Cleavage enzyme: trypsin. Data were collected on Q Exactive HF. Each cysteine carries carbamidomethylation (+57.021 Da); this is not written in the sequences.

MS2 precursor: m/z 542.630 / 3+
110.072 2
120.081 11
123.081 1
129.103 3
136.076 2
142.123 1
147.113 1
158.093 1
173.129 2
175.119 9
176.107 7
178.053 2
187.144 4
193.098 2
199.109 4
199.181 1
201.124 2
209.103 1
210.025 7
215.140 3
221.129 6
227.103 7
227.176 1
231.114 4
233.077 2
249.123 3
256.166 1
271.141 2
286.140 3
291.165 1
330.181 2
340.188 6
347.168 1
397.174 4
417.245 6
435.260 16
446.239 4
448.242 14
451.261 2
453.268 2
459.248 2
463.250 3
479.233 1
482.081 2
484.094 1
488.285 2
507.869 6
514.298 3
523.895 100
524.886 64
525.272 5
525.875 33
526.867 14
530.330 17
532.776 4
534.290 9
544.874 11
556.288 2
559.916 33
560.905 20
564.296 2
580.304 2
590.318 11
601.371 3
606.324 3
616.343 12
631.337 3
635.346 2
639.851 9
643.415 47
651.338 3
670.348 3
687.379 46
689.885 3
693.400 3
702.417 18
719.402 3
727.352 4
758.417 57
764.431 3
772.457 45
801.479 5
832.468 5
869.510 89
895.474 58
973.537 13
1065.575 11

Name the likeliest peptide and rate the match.
FTVVNGLHAAAVVGDR (prob. 99%)

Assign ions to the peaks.
175.12 y_1; 347.17 y_3; 446.24 y_4; 616.34 y_6; 687.38 y_7; 758.42 y_8; 895.47 y_9; 448.24 y_9++; 1065.58 y_11; 590.32 y_12++; 639.85 y_13++; 249.12 b_2; 158.09 y_1-NH3; 670.35 y_7-NH3; 631.34 y_13-NH3++; 231.11 b_2-H2O; 330.18 b_3-H2O; 532.78 b_11-NH3++; 221.13 a_2; 256.17 int(VVG); 271.14 int(VNG); 110.07 imm H; 120.08 imm F
Probable second peptide in the scan: ITPELIIER/2 at m/z 542.32, with 215.14 b_2; 417.25 y_3; 530.33 y_4; 643.42 y_5; 772.46 y_6; 869.51 y_7